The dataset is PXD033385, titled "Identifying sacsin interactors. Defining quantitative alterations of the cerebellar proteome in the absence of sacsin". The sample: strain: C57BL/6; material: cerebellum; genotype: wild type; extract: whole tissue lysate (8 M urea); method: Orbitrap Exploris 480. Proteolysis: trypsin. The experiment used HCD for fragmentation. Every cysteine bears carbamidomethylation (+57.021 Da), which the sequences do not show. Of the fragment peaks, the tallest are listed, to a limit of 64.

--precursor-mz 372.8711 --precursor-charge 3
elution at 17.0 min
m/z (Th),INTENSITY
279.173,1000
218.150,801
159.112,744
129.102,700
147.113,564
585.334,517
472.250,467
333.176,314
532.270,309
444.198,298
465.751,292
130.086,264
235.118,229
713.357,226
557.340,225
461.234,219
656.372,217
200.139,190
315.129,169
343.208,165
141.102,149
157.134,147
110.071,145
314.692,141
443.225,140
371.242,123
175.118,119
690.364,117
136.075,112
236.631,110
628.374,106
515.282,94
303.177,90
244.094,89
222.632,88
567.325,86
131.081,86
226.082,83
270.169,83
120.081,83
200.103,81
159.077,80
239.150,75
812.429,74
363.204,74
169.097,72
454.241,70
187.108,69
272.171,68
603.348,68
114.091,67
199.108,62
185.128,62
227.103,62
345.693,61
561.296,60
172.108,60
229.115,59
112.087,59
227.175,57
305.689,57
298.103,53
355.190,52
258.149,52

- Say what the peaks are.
  y1 147.113 | y2 218.150 | y3 333.176 | y4 461.234 | y5 532.270 | y8++ 465.751 | y9++ 515.282 | b2 187.108 | b3 343.208 | b3++ 172.108 | b4 472.250 | b4++ 236.631 | b5 585.334 | b6 656.372 | y1-H2O 129.102 | y1-NH3 130.086 | y2-H2O 200.139 | y4-H2O 443.225 | b2-H2O 169.097 | b4-H2O 454.241 | b5-H2O 567.325 | a2 159.112 | a5 557.340 | a6 628.374 | LA-CO internal 157.134 | LA internal 185.128 | AQ internal 200.103 | QD internal 244.094 | AQD internal 315.129 | Imm-R-NH3 112.087

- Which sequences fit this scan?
  - SVRELAQDAK [0.99]